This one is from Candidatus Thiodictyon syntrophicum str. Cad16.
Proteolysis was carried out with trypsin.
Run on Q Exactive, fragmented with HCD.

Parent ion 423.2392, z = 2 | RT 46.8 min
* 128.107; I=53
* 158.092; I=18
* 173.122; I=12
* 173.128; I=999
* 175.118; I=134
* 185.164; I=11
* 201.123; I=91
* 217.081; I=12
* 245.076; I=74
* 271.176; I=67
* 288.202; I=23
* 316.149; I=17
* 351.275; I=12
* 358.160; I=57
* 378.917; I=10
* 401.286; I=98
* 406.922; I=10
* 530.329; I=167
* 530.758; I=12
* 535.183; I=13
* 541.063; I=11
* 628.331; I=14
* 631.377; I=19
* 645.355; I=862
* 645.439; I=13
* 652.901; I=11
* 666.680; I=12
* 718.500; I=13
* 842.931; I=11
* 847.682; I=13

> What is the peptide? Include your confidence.
SIDEILR
Probability: 98%

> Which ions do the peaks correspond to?
158.092 y1-NH3; 173.128 a2; 175.118 y1; 201.123 b2; 217.081 internal DE-CO; 245.076 internal DE; 271.176 y2-NH3; 288.202 y2; 316.149 b3; 358.160 internal IDE; 401.286 y3; 530.329 y4; 628.331 y5-NH3; 645.355 y5

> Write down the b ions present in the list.
b2 and b3.

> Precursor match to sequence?
The calculated m/z comes out at 423.2400, for an error of -1.9 ppm.

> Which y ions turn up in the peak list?
y1, y2, y3, y4 and y5.

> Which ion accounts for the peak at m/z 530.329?
m/z 530.329: y4, the last 4 residues (EILR), charge 1+.